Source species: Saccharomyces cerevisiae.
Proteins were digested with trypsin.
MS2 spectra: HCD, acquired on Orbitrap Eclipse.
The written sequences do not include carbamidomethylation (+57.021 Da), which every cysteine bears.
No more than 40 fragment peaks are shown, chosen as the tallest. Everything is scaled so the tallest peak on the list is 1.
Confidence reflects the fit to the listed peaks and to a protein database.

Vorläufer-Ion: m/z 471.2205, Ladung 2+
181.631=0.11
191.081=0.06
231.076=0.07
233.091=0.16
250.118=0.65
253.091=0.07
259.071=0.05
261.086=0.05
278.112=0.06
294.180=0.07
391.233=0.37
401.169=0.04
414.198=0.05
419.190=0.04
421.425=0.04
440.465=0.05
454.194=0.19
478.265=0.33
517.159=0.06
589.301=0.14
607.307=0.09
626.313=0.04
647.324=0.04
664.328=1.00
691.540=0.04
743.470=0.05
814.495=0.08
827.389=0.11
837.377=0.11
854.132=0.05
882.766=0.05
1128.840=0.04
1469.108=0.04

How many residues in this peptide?
8 residues in total.

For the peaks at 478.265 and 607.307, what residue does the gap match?
The gap is 129.042, which matches glutamate (E), residue mass 129.043.

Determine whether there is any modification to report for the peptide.
Nope.

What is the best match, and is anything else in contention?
{"NYGESPFK": 0.99}

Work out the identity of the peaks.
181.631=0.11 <n/a>
191.081=0.06 <n/a>
231.076=0.07 <n/a>
233.091=0.16 <n/a>
250.118=0.65 <a2>
253.091=0.07 <n/a>
259.071=0.05 <n/a>
261.086=0.05 <b2-NH3>
278.112=0.06 <b2>
294.180=0.07 <y2>
391.233=0.37 <y3>
401.169=0.04 <n/a>
414.198=0.05 <y7²⁺>
419.190=0.04 <n/a>
421.425=0.04 <n/a>
440.465=0.05 <n/a>
454.194=0.19 <n/a>
478.265=0.33 <y4>
517.159=0.06 <n/a>
589.301=0.14 <y5-H2O>
607.307=0.09 <y5>
626.313=0.04 <n/a>
647.324=0.04 <n/a>
664.328=1.00 <y6>
691.540=0.04 <n/a>
743.470=0.05 <n/a>
814.495=0.08 <n/a>
827.389=0.11 <y7>
837.377=0.11 <n/a>
854.132=0.05 <n/a>
882.766=0.05 <n/a>
1128.840=0.04 <n/a>
1469.108=0.04 <n/a>

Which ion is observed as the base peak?
Assignment for m/z 664.328: y6, i.e. the last 6 residues (GESPFK), charge 1+.